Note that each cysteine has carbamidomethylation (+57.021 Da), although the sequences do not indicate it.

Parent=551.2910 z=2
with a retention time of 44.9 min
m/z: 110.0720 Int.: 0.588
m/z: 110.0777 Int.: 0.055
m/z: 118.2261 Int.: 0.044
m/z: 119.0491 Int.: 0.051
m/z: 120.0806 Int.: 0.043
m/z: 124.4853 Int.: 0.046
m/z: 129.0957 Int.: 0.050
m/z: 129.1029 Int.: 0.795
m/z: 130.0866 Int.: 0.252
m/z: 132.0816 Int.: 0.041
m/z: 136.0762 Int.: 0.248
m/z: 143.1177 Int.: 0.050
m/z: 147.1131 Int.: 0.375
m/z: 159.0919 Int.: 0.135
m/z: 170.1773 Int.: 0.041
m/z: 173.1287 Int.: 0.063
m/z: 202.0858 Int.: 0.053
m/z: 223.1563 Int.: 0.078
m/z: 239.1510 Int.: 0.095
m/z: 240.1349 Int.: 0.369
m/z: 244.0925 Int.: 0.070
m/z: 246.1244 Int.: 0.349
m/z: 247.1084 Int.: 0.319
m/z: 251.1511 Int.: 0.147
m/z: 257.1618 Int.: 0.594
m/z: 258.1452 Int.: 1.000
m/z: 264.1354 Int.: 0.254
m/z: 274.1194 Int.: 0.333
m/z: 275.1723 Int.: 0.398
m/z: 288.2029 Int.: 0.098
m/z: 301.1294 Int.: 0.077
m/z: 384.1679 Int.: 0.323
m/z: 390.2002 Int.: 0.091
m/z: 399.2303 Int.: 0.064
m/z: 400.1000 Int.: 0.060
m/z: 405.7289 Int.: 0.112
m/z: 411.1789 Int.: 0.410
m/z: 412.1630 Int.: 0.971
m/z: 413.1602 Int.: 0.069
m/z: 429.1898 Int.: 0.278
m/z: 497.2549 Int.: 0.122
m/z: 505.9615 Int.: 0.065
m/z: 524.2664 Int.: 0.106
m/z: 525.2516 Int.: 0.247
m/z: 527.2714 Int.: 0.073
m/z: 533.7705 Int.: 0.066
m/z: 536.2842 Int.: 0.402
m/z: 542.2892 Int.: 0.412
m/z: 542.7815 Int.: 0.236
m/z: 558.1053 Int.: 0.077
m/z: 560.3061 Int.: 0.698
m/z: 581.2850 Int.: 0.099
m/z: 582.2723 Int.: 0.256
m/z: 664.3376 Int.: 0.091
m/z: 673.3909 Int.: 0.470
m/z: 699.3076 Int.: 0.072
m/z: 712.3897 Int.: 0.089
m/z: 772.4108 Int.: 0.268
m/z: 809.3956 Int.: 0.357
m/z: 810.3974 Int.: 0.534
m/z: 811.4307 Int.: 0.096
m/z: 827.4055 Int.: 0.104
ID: QYHLGLDQK, probability 0.99
Monoisotopic mass: 1100.5615 Da
Bond coverage: 6 of 8
Neutral mass: 1100.567 Da
Annotated peaks:
m/z: 110.0720 Int.: 0.588 <imm(H)>
m/z: 110.0777 Int.: 0.055 <?>
m/z: 118.2261 Int.: 0.044 <?>
m/z: 119.0491 Int.: 0.051 <?>
m/z: 120.0806 Int.: 0.043 <?>
m/z: 124.4853 Int.: 0.046 <?>
m/z: 129.0957 Int.: 0.050 <?>
m/z: 129.1029 Int.: 0.795 <y1-H2O>
m/z: 130.0866 Int.: 0.252 <y1-NH3>
m/z: 132.0816 Int.: 0.041 <?>
m/z: 136.0762 Int.: 0.248 <imm(Y)>
m/z: 143.1177 Int.: 0.050 <?>
m/z: 147.1131 Int.: 0.375 <y1>
m/z: 159.0919 Int.: 0.135 <?>
m/z: 170.1773 Int.: 0.041 <?>
m/z: 173.1287 Int.: 0.063 <?>
m/z: 202.0858 Int.: 0.053 <?>
m/z: 223.1563 Int.: 0.078 <internal-HL-CO>
m/z: 239.1510 Int.: 0.095 <?>
m/z: 240.1349 Int.: 0.369 <?>
m/z: 244.0925 Int.: 0.070 <internal-DQ>
m/z: 246.1244 Int.: 0.349 <?>
m/z: 247.1084 Int.: 0.319 <?>
m/z: 251.1511 Int.: 0.147 <internal-HL>
m/z: 257.1618 Int.: 0.594 <y2-H2O>
m/z: 258.1452 Int.: 1.000 <y2-NH3>
m/z: 264.1354 Int.: 0.254 <a2>
m/z: 274.1194 Int.: 0.333 <b2-H2O>
m/z: 275.1723 Int.: 0.398 <y2>
m/z: 288.2029 Int.: 0.098 <?>
m/z: 301.1294 Int.: 0.077 <internal-YH>
m/z: 384.1679 Int.: 0.323 <?>
m/z: 390.2002 Int.: 0.091 <y3>
m/z: 399.2303 Int.: 0.064 <?>
m/z: 400.1000 Int.: 0.060 <?>
m/z: 405.7289 Int.: 0.112 <y7++>
m/z: 411.1789 Int.: 0.410 <b3-H2O>
m/z: 412.1630 Int.: 0.971 <b3-NH3>
m/z: 413.1602 Int.: 0.069 <?>
m/z: 429.1898 Int.: 0.278 <b3>
m/z: 497.2549 Int.: 0.122 <?>
m/z: 505.9615 Int.: 0.065 <?>
m/z: 524.2664 Int.: 0.106 <b4-H2O>
m/z: 525.2516 Int.: 0.247 <b4-NH3>
m/z: 527.2714 Int.: 0.073 <?>
m/z: 533.7705 Int.: 0.066 <?>
m/z: 536.2842 Int.: 0.402 <?>
m/z: 542.2892 Int.: 0.412 <prec-H2O++>
m/z: 542.7815 Int.: 0.236 <prec-NH3++>
m/z: 558.1053 Int.: 0.077 <?>
m/z: 560.3061 Int.: 0.698 <y5>
m/z: 581.2850 Int.: 0.099 <b5-H2O>
m/z: 582.2723 Int.: 0.256 <b5-NH3>
m/z: 664.3376 Int.: 0.091 <?>
m/z: 673.3909 Int.: 0.470 <y6>
m/z: 699.3076 Int.: 0.072 <?>
m/z: 712.3897 Int.: 0.089 <?>
m/z: 772.4108 Int.: 0.268 <?>
m/z: 809.3956 Int.: 0.357 <b7-H2O>
m/z: 810.3974 Int.: 0.534 <?>
m/z: 811.4307 Int.: 0.096 <?>
m/z: 827.4055 Int.: 0.104 <b7>

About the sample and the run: This sample is of Homo sapiens origin. Fragmentation type: HCD.